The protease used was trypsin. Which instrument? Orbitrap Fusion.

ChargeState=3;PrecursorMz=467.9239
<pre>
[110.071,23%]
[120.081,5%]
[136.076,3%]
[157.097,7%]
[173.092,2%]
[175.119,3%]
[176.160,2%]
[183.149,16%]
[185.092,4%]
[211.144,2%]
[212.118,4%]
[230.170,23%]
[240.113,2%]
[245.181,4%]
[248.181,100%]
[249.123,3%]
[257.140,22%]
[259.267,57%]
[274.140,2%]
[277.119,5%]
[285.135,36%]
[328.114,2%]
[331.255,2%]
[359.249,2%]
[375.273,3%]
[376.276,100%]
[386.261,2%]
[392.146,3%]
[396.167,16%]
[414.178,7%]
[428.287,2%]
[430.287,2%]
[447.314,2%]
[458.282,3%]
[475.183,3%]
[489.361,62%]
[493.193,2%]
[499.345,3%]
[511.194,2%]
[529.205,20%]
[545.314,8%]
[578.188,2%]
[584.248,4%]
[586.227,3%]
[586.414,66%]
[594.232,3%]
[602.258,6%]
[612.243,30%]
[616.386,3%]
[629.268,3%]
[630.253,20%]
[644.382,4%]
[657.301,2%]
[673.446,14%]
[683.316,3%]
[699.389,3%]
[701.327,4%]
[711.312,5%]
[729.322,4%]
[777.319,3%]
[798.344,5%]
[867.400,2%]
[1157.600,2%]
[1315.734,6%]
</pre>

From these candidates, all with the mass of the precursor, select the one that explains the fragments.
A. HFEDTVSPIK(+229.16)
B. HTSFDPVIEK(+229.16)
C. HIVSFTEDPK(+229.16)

A

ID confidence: almost certain
Identified fragments: 376.276 (y1); 489.361 (y2); 245.181 (y2^2); 586.414 (y3); 673.446 (y4); 285.135 (b2); 414.178 (b3); 529.205 (b4); 630.253 (b5); 729.322 (b6); 359.249 (y1-NH3); 396.167 (b3-H2O); 511.194 (b4-H2O); 612.243 (b5-H2O); 711.312 (b6-H2O); 798.344 (b7-H2O); 257.140 (a2); 602.258 (a5); 701.327 (a6); 157.097 (internal-SP-CO); 183.149 (internal-PI-CO); 185.092 (internal-SP); 211.144 (internal-PI); 249.123 (internal-FE-CO); 277.119 (internal-FE); 392.146 (internal-FED); 493.193 (internal-FEDT); 110.071 (H immonium); 120.081 (F immonium); 230.170 (tag ion)